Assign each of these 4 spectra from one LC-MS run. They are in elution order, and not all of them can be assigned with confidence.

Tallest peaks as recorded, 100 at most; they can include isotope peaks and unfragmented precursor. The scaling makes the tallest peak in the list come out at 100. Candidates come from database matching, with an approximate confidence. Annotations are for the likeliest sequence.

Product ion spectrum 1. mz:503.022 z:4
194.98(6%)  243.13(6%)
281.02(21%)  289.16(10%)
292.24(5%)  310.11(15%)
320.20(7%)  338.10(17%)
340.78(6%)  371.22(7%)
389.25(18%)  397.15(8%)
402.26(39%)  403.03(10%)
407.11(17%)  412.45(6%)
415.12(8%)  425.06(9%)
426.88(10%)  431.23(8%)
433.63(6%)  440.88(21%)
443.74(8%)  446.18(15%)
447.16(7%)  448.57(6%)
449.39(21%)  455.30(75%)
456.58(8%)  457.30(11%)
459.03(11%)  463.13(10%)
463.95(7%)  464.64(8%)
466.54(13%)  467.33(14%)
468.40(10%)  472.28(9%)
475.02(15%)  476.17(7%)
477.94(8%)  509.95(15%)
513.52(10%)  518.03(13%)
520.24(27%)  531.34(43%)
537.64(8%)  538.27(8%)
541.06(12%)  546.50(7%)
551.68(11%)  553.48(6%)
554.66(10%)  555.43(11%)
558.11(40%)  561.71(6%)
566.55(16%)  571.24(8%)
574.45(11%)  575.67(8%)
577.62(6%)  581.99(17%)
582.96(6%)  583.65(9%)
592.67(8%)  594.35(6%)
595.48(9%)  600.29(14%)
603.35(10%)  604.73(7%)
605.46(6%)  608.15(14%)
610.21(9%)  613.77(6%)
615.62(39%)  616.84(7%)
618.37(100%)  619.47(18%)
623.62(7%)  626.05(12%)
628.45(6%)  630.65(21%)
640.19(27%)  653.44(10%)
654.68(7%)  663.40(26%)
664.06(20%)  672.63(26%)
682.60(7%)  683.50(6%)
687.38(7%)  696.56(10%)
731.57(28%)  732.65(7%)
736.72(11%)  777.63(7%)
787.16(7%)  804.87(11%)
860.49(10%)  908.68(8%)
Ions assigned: no assignments
ID: no reliable match

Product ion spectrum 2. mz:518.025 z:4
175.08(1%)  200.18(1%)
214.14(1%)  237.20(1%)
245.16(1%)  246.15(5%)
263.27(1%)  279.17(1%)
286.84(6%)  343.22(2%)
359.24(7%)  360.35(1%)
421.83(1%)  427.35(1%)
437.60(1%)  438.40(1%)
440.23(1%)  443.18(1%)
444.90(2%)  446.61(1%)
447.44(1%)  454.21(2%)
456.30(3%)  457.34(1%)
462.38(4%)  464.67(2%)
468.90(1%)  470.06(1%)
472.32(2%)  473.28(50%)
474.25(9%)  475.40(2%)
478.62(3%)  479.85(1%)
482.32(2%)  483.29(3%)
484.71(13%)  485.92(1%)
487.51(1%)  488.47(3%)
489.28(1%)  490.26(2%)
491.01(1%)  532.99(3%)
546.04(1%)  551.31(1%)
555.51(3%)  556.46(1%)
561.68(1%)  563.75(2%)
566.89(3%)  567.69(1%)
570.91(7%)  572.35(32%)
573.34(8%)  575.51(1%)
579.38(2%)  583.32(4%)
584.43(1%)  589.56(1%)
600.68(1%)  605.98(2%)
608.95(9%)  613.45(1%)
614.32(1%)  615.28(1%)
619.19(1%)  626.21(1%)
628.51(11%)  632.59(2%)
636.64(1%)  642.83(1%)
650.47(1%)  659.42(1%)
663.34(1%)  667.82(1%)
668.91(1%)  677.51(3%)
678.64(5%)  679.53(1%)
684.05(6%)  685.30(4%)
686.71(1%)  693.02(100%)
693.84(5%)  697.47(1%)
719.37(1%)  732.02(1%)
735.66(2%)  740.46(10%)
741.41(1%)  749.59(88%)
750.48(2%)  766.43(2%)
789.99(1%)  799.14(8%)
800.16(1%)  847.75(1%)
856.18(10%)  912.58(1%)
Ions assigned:
246.15,y2
286.84,y5^2
343.22,y6^2
359.24,y3
360.35,y3 iso1
473.28,y4
474.25,y4 iso1
572.35,y5
573.34,y5 iso1
608.95,b16^3 or y16-H2O^3
628.51,b11^2
685.30,y6
693.02,b12^2
740.46,b13-H2O^2
749.59,b13^2
799.14,b14^2
856.18,b15^2
ID: NIKHN[+0.9840]GNITFDEIVNIAR
Estimated probability: 0.70
Alternative assignments: N[+0.9840]IKHNGNITFDEIVNIAR, probability 0.15; NIKHNGN[+0.9840]ITFDEIVNIAR, probability 0.10

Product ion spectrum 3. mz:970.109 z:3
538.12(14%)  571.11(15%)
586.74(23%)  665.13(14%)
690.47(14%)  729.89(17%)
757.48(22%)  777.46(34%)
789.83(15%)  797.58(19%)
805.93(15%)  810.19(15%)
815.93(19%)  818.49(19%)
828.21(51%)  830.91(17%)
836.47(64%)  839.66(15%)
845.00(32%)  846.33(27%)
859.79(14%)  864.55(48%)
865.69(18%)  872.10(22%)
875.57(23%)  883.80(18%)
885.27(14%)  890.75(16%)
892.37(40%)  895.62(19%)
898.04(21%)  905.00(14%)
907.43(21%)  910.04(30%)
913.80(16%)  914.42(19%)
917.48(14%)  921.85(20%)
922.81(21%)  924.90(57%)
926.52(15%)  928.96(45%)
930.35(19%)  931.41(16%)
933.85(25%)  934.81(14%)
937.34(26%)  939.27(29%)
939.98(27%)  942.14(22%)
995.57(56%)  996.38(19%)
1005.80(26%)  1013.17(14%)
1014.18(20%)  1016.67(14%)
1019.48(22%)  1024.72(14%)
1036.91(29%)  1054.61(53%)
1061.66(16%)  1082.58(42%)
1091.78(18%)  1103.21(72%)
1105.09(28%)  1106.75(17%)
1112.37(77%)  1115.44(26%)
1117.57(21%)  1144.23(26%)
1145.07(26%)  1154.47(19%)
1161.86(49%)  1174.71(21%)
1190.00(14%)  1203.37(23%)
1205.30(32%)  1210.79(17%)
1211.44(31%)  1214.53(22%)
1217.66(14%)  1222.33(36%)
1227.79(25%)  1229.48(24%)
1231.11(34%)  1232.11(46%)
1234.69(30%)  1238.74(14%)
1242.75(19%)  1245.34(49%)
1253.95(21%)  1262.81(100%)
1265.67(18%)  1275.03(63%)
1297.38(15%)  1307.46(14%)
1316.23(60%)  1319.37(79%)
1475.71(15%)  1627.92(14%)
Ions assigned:
690.47,y6
777.46,y7
864.55,y8
865.69,y8 iso1
939.98,y17^2
995.57,y9
996.38,y9 iso1
1061.66,y19^2
1082.58,y10
1112.37,y20^2
1117.57,a11
1161.86,y21^2
1174.71,b22^2
1205.30,y22^2
1214.53,b12-H2O
1231.11,b23^2
1262.81,y23^2
1265.67,b24-H2O^2
1275.03,b24^2
1319.37,y24^2
1475.71,b14
ID: DGVLDSVTDQDSKDSTYSMSST[+27.9949]LSLTK
Estimated probability: 0.35
Alternative assignments: DGVLDSVTDQDSKDSTYSMSS[+27.9949]TLSLTK, probability 0.15; DGVLDSVTDQDSKDSTYSMSSTLS[+27.9949]LTK, probability 0.15; DGVLDSVTDQDSKDSTYSMSSTLSLT[+27.9949]K, probability 0.10

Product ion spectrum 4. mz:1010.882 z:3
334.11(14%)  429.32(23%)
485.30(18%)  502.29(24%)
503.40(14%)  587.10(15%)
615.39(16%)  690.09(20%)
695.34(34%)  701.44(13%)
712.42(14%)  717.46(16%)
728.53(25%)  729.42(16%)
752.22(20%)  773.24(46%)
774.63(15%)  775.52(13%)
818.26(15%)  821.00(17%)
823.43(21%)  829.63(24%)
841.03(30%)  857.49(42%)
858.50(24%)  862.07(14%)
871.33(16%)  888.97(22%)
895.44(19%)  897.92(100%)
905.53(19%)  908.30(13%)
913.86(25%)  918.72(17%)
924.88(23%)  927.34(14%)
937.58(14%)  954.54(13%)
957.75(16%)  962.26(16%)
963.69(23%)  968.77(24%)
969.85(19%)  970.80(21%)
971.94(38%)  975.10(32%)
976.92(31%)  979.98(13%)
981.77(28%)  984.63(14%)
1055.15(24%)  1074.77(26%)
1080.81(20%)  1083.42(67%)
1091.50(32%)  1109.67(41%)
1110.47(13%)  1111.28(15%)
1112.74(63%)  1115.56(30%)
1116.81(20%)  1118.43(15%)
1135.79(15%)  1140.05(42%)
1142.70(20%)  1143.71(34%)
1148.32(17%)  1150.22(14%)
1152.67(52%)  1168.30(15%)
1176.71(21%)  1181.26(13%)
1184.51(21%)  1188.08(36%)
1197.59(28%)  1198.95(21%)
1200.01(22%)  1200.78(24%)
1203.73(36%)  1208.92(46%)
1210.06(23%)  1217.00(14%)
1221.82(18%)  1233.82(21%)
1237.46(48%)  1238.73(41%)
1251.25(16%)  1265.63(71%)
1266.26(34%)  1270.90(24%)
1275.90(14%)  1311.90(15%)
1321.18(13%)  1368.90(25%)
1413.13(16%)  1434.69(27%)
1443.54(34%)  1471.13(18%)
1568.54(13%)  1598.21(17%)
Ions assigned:
429.32,y7^2
502.29,y4
615.39,y5
717.46,b14^2
728.53,y6
857.49,y7
858.50,y7 iso1
895.44,b9
897.92,y16^2
1083.42,y9
1091.50,b11-H2O
1109.67,b11
1140.05,y21^2
1208.92,b23^2
1237.46,b12
1265.63,b24^2
1311.90,y24^2 or y11
1368.90,y12
ID: AHVTLGC[+71.0371]AADVQPVQTGLDLLEILQQVK
Estimated probability: 0.65

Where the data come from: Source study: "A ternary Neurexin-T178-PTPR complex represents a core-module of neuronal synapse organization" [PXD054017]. Species in the dataset: Mus musculus and Rattus norvegicus. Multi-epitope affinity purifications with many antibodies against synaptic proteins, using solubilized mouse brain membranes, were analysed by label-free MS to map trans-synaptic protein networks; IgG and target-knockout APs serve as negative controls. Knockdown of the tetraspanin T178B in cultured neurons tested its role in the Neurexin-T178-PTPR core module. The proteins were cleaved with trypsin. These are CID spectra. MS2 resolution: low (0.5 m/z tolerance).